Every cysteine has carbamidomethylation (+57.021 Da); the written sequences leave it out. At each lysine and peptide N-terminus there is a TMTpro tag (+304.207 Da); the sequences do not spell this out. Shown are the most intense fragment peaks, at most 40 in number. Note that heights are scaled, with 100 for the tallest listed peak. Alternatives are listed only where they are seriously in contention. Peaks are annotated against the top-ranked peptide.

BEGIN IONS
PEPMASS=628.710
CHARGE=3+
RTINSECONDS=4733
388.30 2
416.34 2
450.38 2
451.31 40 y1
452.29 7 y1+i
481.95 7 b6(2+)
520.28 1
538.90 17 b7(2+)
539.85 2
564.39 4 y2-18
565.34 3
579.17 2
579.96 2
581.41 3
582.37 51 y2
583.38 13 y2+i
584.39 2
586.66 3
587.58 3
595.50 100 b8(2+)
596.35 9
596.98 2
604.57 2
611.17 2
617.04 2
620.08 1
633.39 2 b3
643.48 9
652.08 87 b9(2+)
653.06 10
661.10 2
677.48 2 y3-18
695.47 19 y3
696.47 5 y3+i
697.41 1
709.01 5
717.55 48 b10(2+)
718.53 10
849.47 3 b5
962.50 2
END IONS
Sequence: SQISELNLLMK [0.99]
Calculated monoisotopic mass: 1883.1047 Da
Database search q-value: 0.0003
Protein match: E3 ubiquitin-protein ligase TRIM36 (TRIM36, Q9NQ86)
Species: Homo sapiens
Measured neutral mass: 1883.108 Da

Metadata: Derived from Homo sapiens. Conditions of this sample: material: retina (macular punch inferior to fovea); mixed in multiplex: post-mortem interval 12 h and 18 h, 7 donors; fraction: high pH fraction 32% acetonitrile. Enzymatic digestion was performed using trypsin. MS2 spectra: CID, acquired on Orbitrap Eclipse. Fragments were measured at unit resolution, so match them within 0.5 m/z.